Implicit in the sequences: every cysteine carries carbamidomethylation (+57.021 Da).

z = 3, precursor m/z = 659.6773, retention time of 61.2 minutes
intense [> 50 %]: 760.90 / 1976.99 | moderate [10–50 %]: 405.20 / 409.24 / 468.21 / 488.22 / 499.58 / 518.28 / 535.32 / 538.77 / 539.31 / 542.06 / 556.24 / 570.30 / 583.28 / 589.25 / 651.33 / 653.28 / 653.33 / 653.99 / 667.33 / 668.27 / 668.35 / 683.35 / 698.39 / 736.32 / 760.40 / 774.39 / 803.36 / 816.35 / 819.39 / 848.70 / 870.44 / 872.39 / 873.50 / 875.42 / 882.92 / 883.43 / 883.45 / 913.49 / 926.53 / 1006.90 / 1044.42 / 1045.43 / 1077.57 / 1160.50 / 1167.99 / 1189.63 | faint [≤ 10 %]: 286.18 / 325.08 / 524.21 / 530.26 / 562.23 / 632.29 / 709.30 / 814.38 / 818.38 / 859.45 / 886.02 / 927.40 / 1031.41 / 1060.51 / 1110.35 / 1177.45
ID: LVMNSVGSLYTNYKPYK
ID confidence: fairly confident
Chemical formula: C91H141N21O26S
Theoretical neutral mass: 1976.0077 Da
Precursor mass error: +1.2 ppm
Matched intensity: 18%
Bonds covered: 7 of 16
Neutral mass: 1976.010 Da
Order not fixed by the main ion series: L1-V2, M3-N4, S5-S8, T11-N12, K14-K17
Peak labels: 535.32 is y4 | 698.39 is y5 | 913.49 is y7 | 538.77 is y8^2 | 1189.63 is y9 | 760.40 is y13^2 | 882.92 is y15^2 | 530.26 is y8-NH3^2 | 683.35 is b7-H2O | 653.99 is precursor-NH3^3 | 883.43 is y15^2 isotope

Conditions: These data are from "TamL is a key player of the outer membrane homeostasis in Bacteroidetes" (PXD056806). In terms of species, the sample is from Flavobacterium johnsoniae. Experimental condition: medium: CYE medium. Enzyme: trypsin. Acquisition instrument: timsTOF Pro.